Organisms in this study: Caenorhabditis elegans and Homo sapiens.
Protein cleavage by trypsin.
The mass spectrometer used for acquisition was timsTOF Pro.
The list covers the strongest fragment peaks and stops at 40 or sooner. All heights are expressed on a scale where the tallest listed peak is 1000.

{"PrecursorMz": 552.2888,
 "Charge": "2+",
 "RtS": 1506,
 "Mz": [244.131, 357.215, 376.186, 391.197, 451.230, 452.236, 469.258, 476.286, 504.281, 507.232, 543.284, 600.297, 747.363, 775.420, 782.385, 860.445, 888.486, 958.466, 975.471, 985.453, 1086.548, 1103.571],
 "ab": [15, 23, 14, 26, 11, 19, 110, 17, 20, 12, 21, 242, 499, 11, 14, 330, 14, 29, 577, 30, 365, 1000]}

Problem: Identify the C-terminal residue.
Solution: Arginine [R].

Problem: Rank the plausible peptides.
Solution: KDLFMFFR [confident, 99%]

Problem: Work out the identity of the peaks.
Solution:
  244.131 b2
  357.215 b3
  376.186 DLF internal
  452.236 y3-17
  469.258 y3
  476.286 a4
  504.281 b4
  543.284 parent-18^2
  600.297 y4
  747.363 y5
  782.385 b6
  860.445 y6
  958.466 y7-17
  975.471 y7
  1103.571 parent

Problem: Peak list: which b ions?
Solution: b2, b3, b4 and b6.

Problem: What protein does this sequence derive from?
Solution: Centromere protein P (CENPP, Q6IPU0, Homo sapiens), residues 161 to 168.